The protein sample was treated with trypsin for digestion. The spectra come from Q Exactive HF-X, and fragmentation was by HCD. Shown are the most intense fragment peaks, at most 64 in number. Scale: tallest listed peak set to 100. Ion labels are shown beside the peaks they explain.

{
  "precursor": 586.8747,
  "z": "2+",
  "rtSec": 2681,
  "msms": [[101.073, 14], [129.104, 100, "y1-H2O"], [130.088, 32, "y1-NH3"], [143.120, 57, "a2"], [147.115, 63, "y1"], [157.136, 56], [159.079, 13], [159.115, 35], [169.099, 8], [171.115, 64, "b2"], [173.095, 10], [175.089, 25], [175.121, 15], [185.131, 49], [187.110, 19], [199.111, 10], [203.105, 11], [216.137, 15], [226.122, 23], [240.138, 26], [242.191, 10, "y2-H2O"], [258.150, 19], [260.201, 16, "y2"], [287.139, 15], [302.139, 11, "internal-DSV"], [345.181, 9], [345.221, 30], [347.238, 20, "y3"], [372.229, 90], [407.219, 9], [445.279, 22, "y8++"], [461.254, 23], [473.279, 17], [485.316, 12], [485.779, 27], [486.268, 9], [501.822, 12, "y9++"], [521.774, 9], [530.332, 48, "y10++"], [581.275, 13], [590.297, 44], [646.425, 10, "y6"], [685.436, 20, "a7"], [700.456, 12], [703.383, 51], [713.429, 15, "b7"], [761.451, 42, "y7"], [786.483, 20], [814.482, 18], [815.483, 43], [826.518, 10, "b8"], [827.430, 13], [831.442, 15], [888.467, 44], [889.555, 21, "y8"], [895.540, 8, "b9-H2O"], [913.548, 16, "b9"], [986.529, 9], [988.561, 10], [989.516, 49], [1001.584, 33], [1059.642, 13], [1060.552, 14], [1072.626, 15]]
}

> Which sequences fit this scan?
IGLKDSVISIK
Confidence: 0.99
Close rivals: none found
Probably mixed in: VASVDLTLPQK, 2+, precursor 585.85. Ions: b3 258.150, y3 372.229, y4 485.316, y7 814.482